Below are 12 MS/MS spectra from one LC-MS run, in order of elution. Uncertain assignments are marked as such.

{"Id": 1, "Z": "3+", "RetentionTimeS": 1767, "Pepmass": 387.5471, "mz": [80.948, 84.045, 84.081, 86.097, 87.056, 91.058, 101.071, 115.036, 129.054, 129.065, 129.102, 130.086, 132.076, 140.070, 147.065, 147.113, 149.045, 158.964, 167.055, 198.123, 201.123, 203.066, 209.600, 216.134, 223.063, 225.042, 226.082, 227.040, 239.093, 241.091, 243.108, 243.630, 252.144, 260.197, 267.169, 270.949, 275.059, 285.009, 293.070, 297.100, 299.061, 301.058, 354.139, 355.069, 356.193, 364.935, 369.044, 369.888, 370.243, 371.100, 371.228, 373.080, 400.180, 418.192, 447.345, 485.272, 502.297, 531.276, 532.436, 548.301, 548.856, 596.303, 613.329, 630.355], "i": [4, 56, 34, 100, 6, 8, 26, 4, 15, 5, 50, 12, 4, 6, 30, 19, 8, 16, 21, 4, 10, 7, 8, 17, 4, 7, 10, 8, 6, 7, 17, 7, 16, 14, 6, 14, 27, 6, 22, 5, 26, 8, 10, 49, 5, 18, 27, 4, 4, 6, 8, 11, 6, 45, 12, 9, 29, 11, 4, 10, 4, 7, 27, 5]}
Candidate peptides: {"SKSDLQNQLK": "secure, 99%"}
Elemental formula: C48H85N15O18; Theoretical neutral mass: 1159.6197 Da; Error: -0.2 ppm; Backbone bonds with an ion: 6 of 9; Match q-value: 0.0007; Residues whose order the peaks leave open: S1-K2, S3-D4, N7-Q8
Assignments:
86.097,Imm-L/I
84.045,Imm-Q-NH3
129.102,y1-H2O+
418.192,b4+
84.081,Imm-K-NH3
502.297,y4+
613.329,y5-NH3+
101.071,Imm-Q
147.113,y1+
216.134,b2+
260.197,y2+
130.086,y1-NH3+
531.276,b5+
485.272,y4-NH3+
371.228,y3-NH3+
209.600,b4++
87.056,Imm-N
400.180,b4-H2O+
630.355,y5+
356.193,int LQN
198.123,b2-H2O+
370.243,y3-H2O+

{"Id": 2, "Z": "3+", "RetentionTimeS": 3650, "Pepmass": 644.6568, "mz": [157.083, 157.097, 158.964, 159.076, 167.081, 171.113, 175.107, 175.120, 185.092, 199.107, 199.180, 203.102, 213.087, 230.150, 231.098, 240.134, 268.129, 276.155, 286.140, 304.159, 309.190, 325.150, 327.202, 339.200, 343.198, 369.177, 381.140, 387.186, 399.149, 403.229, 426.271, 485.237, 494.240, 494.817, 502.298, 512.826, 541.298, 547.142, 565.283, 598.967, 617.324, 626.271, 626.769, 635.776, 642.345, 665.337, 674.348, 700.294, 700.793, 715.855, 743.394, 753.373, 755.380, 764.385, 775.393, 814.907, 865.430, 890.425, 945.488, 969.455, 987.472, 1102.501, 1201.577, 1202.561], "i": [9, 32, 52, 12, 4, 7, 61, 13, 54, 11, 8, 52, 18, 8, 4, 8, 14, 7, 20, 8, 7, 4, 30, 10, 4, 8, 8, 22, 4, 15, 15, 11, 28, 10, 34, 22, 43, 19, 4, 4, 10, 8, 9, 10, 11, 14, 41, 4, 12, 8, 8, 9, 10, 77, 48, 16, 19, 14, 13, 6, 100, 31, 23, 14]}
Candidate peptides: unknown

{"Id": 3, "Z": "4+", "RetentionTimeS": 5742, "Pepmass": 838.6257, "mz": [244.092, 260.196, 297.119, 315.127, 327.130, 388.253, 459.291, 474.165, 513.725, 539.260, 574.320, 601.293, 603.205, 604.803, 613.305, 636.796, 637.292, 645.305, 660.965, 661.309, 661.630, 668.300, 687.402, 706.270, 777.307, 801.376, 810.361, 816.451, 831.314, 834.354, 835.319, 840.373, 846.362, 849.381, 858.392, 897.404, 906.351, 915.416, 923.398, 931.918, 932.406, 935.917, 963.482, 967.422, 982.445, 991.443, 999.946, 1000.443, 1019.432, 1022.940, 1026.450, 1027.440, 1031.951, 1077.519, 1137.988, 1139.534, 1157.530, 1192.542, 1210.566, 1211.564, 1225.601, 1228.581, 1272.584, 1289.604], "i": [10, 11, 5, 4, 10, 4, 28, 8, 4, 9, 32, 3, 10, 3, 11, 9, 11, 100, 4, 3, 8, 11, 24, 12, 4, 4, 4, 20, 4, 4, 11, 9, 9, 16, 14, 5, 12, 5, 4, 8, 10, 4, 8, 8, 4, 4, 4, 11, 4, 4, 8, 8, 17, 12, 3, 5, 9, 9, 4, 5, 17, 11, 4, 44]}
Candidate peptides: {"ENAGGKETQELAKDEDM[+15.9949]AEPDNM[+15.9949]EIDAQIK": "secure, 99%"}
Elemental formula: C135H219N37O58S2; Theoretical neutral mass: 3350.4766 Da; Error: -0.9 ppm; Backbone bonds with an ion: 19 of 29; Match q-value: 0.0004; Residues whose order the peaks leave open: E1-N2, G4-K6, E7-Q9, E10-L11, K13-D16, I29-K30
Assignments:
645.305,y11++
1289.604,y11+
574.320,y5+
459.291,y4+
687.402,y6+
816.451,y7+
1031.951,b19++
1225.601,y11-CH4SO+
849.381,b16-H2O++
858.392,b16++
1077.519,y9+
1228.581,b12+
637.292,y11-NH3++ M+1
260.196,y2+
668.300,b7-H2O+
613.305,y11-CH4SO++
932.406,y24+++
244.092,b2+
327.130,int PDN
603.205,int PDNM[+15.9949]E
636.796,y11-NH3++
1157.530,b11+
1192.542,y10+
539.260,y9++
963.482,y8+
967.422,b18++
931.918,b17++
1027.440,b10-NH3+
474.165,int PDNM[+15.9949]
1026.450,b10-H2O+
1211.564,b12-NH3+
1139.534,b11-H2O+
897.404,b9-H2O+
915.416,b9+
297.119,b3-H2O+
1272.584,y11-NH3+
810.361,y14-NH3++
834.354,prec-NH3++++
923.398,b17-NH3++
315.127,b3+
388.253,y3+
513.725,b10-H2O++
1022.940,b19-H2O++
1210.566,b12-H2O+
1137.988,b21++

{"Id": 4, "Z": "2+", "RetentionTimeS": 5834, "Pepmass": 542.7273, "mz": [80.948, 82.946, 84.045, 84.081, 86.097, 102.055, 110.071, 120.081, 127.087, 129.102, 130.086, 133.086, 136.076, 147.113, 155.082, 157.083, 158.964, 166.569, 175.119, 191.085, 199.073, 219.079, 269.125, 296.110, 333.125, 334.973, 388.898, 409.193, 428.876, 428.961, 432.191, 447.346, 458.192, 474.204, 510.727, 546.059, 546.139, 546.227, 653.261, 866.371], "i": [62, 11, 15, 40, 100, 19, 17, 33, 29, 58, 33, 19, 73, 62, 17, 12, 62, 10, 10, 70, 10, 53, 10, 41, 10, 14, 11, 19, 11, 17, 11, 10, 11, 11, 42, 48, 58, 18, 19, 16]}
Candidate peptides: {"M[+15.9949]ANVEDLC[+45.9877]K": "probable, 90%"}
Assignments:
86.097,Imm-L/I
191.085,a2+
147.113,y1+
129.102,y1-H2O+
219.079,b2+
510.727,prec-CH4SO++
296.110,y2+
84.081,Imm-K-NH3
130.086,y1-NH3+
653.261,y5+
409.193,y3+
102.055,Imm-E
155.082,b2-CH4SO+
866.371,y7+
84.045,Imm-E-H2O
432.191,b4+
333.125,b3+
269.125,b3-CH4SO+

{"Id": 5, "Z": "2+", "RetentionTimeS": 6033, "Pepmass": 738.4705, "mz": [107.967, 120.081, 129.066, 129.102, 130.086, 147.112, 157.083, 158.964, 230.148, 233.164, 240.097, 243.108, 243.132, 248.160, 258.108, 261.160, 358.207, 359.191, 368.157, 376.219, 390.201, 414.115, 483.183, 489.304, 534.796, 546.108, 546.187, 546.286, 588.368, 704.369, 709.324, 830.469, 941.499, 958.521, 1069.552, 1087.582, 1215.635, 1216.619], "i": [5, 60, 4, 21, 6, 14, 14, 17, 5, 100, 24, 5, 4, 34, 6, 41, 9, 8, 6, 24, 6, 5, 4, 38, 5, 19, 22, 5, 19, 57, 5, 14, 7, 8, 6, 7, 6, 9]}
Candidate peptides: none found

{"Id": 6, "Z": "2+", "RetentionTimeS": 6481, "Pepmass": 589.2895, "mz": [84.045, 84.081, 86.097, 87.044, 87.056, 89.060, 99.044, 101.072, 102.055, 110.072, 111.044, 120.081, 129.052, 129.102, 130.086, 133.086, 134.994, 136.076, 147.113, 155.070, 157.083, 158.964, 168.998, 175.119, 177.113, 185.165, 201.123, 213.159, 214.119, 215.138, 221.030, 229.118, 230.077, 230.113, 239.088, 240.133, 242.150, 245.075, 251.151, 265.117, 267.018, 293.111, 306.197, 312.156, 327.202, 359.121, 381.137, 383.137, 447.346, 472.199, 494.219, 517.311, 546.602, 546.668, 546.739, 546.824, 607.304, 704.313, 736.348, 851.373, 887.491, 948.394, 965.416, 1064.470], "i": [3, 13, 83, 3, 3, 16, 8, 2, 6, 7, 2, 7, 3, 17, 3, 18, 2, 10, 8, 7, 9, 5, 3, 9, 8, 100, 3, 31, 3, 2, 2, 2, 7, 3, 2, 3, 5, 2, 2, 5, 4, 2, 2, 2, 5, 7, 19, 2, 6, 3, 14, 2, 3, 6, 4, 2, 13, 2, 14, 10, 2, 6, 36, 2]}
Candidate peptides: {"LVNDELIGC[+45.9877]R": "probable, 90%"}
Assignments:
185.165,a2+
86.097,Imm-L/I
965.416,y8+
213.159,b2+
381.137,y3+
494.219,y4+
736.348,y6+
607.304,y5+
851.373,y7+
175.119,y1+
359.121,int NDE
230.077,int ND
948.394,y8-NH3+
102.055,Imm-E
327.202,b3+
87.056,Imm-N
84.045,Imm-E-H2O
214.119,int VN
245.075,int DE

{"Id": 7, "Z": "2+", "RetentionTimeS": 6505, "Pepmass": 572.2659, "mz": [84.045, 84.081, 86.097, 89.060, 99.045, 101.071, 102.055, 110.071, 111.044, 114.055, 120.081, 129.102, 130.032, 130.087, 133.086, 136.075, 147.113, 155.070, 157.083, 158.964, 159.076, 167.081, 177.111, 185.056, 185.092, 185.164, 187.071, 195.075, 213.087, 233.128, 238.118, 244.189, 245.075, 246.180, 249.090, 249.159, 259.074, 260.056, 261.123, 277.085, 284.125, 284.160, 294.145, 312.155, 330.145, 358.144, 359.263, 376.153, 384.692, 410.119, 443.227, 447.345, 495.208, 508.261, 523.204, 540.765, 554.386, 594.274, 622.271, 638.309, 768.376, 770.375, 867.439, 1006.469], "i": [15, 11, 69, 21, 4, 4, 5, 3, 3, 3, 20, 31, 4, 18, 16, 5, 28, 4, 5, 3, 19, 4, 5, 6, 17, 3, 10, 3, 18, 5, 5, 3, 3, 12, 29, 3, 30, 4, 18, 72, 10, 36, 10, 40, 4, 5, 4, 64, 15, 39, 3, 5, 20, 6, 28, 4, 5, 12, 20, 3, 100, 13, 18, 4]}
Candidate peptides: {"M[+15.9949]EVPYC[+45.9877]IVK": "probable, 90%"}
Assignments:
768.376,y6+
277.085,b2+
86.097,Imm-L/I
376.153,b3+
312.155,b3-CH4SO+
410.119,int PYC[+45.9877]
129.102,y1-H2O+
259.074,b2-H2O+
249.090,a2+
147.113,y1+
523.204,int PYC[+45.9877]I
622.271,int PYC[+45.9877]IV
213.087,b2-CH4SO+
867.439,y7+
130.087,y1-NH3+
261.123,int PY
384.692,y6++
84.045,Imm-E-H2O
246.180,y2+
84.081,Imm-K-NH3
508.261,y4+
233.128,int PY-CO
136.075,Imm-Y
102.055,Imm-E
358.144,b3-H2O+
359.263,y3+

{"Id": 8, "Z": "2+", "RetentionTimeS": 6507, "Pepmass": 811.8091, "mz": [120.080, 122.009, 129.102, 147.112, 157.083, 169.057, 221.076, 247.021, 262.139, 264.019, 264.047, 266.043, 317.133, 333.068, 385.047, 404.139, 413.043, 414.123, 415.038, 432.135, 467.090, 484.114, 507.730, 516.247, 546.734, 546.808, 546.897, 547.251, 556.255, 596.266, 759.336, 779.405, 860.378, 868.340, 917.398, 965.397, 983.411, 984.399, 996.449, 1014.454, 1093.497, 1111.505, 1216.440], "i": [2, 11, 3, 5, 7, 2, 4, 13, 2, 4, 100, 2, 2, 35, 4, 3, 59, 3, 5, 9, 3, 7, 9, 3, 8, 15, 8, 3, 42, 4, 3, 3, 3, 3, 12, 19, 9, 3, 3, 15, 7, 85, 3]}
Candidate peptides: {"C[+45.9877]NC[+45.9877]VPPGTYGNYDK": "probable, 90%"}
Assignments:
264.047,b2+
1111.505,y10+
413.043,b3+
556.255,y10++
1014.454,y9+
247.021,b2-NH3+
917.398,y8+
122.009,a1+
507.730,y9++
1093.497,y10-H2O+
147.112,y1+
385.047,a3+
596.266,y5+
759.336,y6+
129.102,y1-H2O+
996.449,y9-H2O+
516.247,int PPGTY
860.378,y7+
547.251,y10-H2O++
262.139,y2+

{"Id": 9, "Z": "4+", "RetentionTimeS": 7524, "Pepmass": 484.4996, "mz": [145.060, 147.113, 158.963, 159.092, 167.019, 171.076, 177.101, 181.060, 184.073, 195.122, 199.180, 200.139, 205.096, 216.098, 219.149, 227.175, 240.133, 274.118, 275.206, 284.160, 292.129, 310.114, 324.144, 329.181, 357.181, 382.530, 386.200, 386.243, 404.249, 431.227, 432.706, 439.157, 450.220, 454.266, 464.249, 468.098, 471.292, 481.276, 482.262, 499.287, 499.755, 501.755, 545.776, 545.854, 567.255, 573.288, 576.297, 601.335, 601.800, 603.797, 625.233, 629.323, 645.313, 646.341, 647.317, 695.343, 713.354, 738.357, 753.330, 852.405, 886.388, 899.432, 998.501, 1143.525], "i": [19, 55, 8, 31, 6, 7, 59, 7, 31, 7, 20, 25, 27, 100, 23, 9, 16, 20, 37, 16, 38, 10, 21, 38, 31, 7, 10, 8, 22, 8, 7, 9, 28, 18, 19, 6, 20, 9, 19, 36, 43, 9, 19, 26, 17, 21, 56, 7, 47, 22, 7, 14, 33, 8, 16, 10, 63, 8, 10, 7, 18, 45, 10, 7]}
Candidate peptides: {"TNILGFSGFVWHGDEKK": "secure, 99%"}
Elemental formula: C90H131N23O25; Theoretical neutral mass: 1933.9686 Da; Error: +0.3 ppm; Backbone bonds with an ion: 13 of 16; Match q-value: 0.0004; Residues whose order the peaks leave open: T1-N2, L4-G5, G13-D14
Assignments:
216.098,b2+
713.354,y6+
177.101,int GF-CO
576.297,y5+
147.113,y1+
601.800,y10++
899.432,y7+
499.755,y8++
292.129,int GFS
329.181,b3+
275.206,y2+
499.287,b5+
645.313,y11++
159.092,Imm-W
357.181,y6++
450.220,y7++
205.096,int GF
404.249,y3+
573.288,y9++
324.144,int WH
199.180,int IL-CO
471.292,a5+
274.118,int GFS-H2O
145.060,int SG
482.262,b5-NH3+
629.323,b6-NH3+
310.114,int HGD
998.501,y8+
695.343,y6-H2O+
439.157,int HGDE
227.175,int IL
481.276,b5-H2O+
386.243,y3-H2O+
738.357,y13-H2O++
382.530,y9+++

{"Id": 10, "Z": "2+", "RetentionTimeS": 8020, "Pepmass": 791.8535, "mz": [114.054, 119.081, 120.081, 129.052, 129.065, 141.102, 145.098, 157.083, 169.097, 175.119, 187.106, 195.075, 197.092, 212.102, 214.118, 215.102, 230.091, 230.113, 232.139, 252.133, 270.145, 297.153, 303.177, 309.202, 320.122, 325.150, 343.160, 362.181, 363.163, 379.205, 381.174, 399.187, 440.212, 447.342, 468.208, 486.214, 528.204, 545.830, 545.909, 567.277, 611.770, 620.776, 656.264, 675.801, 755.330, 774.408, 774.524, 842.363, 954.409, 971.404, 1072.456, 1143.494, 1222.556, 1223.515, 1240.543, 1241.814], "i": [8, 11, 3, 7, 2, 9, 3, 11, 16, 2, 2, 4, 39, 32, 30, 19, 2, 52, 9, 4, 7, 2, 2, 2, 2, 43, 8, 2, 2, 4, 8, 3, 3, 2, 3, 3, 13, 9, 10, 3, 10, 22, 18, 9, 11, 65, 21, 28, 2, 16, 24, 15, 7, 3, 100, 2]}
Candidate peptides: {"[+42.0106]-ATQPATESVQC[+45.9877]FGR": "probable, 90%"}
Assignments:
1240.543,y11+
230.113,int TQ
325.150,b3-H2O+
197.092,b2-H2O+
212.102,int TQ-H2O
842.363,y7+
1072.456,y9+
620.776,y11++
215.102,b2+
656.264,y5+
971.404,y8+
169.097,int PA
1143.494,y10+
528.204,y4+
755.330,y6+
611.770,y11-H2O++
675.801,y12-H2O++
141.102,int PA-CO
232.139,y2+
343.160,b3+
114.054,b1+
270.145,int PAT
252.133,int PAT-H2O
379.205,y3+
1223.515,y11-NH3+
440.212,b4+
120.081,Imm-F
399.187,int PATE
175.119,y1+
187.106,a2+
362.181,y3-NH3+
297.153,int QPA

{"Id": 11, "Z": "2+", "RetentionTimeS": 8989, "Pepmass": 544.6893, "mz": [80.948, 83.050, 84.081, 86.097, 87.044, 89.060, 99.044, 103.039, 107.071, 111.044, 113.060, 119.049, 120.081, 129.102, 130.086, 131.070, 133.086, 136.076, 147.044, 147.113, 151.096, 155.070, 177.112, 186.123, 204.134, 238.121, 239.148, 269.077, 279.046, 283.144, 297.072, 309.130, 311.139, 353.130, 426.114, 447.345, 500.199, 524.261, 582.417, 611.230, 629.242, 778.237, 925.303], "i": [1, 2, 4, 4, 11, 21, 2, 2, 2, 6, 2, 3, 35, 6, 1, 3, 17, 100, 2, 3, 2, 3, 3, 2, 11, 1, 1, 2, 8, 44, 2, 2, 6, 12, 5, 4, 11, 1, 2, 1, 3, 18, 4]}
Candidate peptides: {"YFC[+45.9877]EFC[+45.9877]GK": "probable, 90%"}
Assignments:
136.076,Imm-Y
283.144,a2+
120.081,Imm-F
778.237,y6+
353.130,y3+
204.134,y2+
500.199,y4+
279.046,int C[+45.9877]E
129.102,y1-H2O+
311.139,b2+
426.114,int FC[+45.9877]E
925.303,y7+
84.081,Imm-K-NH3
147.113,y1+
629.242,y5+
269.077,int FC[+45.9877]-CO
186.123,y2-H2O+
297.072,int FC[+45.9877]
130.086,y1-NH3+
611.230,y5-H2O+

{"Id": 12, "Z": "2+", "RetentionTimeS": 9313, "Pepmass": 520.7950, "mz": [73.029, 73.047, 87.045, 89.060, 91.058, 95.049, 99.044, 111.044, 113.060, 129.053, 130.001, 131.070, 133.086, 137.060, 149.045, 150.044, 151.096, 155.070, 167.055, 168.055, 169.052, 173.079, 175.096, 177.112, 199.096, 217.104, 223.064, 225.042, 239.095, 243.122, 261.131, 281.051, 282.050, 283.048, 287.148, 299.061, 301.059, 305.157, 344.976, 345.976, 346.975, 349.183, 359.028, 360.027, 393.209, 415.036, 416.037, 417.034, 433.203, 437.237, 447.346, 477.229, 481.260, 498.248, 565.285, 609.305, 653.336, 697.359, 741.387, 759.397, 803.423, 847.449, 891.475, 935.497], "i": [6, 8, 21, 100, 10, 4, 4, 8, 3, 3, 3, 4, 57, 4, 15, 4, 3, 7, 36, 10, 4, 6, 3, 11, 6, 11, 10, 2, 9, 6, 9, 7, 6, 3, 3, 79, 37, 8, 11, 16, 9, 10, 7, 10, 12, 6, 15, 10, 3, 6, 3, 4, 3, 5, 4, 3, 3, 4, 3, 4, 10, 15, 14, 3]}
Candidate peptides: no reliable match

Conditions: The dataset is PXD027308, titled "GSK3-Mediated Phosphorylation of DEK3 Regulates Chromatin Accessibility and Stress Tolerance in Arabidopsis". The sample was obtained from Arabidopsis thaliana. For digestion, trypsin was used. The instrument in this experiment was Q Exactive; ions were fragmented by HCD.